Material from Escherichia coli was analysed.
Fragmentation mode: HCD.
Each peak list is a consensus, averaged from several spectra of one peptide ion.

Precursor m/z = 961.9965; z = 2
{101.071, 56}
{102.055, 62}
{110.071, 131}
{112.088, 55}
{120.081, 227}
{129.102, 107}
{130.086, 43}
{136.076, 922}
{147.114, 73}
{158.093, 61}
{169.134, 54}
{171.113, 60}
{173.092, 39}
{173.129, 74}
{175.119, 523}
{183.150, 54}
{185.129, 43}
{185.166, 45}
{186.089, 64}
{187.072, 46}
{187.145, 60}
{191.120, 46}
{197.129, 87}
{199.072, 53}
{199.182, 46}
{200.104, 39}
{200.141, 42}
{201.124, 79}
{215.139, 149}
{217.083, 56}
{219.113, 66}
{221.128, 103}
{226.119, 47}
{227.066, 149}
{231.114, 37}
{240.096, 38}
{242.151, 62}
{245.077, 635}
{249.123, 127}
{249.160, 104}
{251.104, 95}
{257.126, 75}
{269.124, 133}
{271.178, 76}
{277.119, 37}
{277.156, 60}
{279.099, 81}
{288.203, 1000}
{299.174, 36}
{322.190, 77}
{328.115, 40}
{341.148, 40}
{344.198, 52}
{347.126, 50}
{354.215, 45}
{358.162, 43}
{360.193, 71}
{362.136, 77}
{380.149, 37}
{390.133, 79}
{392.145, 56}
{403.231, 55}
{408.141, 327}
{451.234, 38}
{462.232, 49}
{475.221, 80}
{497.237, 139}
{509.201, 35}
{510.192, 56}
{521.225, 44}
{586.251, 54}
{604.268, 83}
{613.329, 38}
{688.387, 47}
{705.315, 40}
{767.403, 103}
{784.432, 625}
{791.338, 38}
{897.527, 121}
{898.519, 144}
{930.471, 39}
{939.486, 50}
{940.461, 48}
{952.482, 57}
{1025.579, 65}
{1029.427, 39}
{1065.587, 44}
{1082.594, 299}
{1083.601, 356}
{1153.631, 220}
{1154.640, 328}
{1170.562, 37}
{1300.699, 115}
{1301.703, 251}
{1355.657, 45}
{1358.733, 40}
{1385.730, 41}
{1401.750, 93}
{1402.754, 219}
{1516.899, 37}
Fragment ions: y1 at 175.119; y2 at 288.203; y3 at 403.231; y7 at 784.432; b2 at 245.077; b3 at 408.141; b4 at 521.225; y1-NH3 at 158.093; y2-NH3 at 271.178; y5-NH3 at 613.329; y7-NH3 at 767.403; b2-H2O at 227.066; b3-H2O at 390.133; b5-H2O at 604.268; a1 at 102.055; a2 at 217.083; a3 at 380.149; int. LT-CO at 187.145; int. FA-CO at 191.120; int. LT-H2O at 197.129; int. LT at 215.139; int. FA at 219.113; int. TF-CO at 221.128; int. TF-H2O at 231.114; int. TF at 249.123; int. YL-CO at 249.160; int. DY-CO at 251.104; int. PGN at 269.124; int. YL at 277.156; int. DY at 279.099; int. PGNLD at 497.237; immonium R-NH3 at 112.088; immonium F at 120.081; immonium Y at 136.076
Sequence: EDYLTFAGL[Oxidation]LPGNLDIR
Match confidence: 0.99
PTMs: oxidation on L9
Chemical formula: C87H135N21O28
Calculated monoisotopic mass: 1921.9785 Da
Share of listed intensity explained: 56%
Order not shown by the fragments: E1-D2, T5-L10, P11-L14